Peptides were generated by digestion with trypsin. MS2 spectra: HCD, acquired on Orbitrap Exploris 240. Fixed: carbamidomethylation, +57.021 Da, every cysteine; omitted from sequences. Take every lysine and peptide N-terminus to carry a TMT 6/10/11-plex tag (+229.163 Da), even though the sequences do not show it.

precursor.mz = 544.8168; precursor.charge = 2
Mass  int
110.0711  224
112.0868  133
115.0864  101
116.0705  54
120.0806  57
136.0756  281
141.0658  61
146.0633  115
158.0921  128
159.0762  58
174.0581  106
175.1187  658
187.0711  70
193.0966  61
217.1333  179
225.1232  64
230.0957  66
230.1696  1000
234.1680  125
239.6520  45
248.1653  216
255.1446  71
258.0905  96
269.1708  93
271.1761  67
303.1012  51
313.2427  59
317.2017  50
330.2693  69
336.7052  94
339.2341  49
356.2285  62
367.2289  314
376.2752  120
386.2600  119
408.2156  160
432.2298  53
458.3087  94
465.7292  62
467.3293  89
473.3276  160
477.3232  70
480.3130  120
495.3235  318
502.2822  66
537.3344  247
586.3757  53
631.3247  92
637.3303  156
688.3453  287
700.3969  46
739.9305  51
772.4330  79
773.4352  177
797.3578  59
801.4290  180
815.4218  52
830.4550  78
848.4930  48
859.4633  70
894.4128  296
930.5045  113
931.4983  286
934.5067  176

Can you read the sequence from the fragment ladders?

Neutral mass 1087.619 Da (precursor m/z 544.8168, 2+).

In the y series, reading runs from the C-terminus and begins at water plus a proton (19.018):
y1 175.1187: +156.1009 = R
y(n) 458.3087: +283.1900 = a stretch of undetermined residues
y(n) 772.4330: +314.1243 = a gap that fits Q + W (order open)
How far from the last y ion to MH+? 316.19 = S with the terminal +229.16

We read the b series from the N-terminus, starting from a proton (1.007):
b1 317.2017: +316.1944 = S with the terminal +229.16
b3 502.2822: +185.0805 = a gap that fits A + N, or G + Q (order open)
b4 631.3247: +129.0425 = E
b5 688.3453: +57.0206 = G
b6 801.4290: +113.0837 = L/I
Last b ion to MH+ minus water: 269.19 = a gap that fits L/I + R (order open)

Joining the ladders at b 801.4290 and y 175.1187: 113.09 = L/I

Reading, N- to C-terminus: S(185.0805 Da)EGLLR (unresolved stretches are given as masses). I and L are not distinguished.

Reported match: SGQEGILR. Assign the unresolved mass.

The gap of 185.0805 is GQ, calculated 185.080.
The whole peptide comes to 1087.619 Da, against 1087.619 measured.

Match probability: 0.99
Fragment assignments:
y1 175.1187
y4 458.3087
y7 772.4330
b1 317.2017
b3 502.2822
b4 631.3247
b5 688.3453
b6 801.4290
y1-NH3 158.0921
y2-NH3 271.1761
a6 773.4352
immonium R-NH3 112.0868
tag ion 230.1696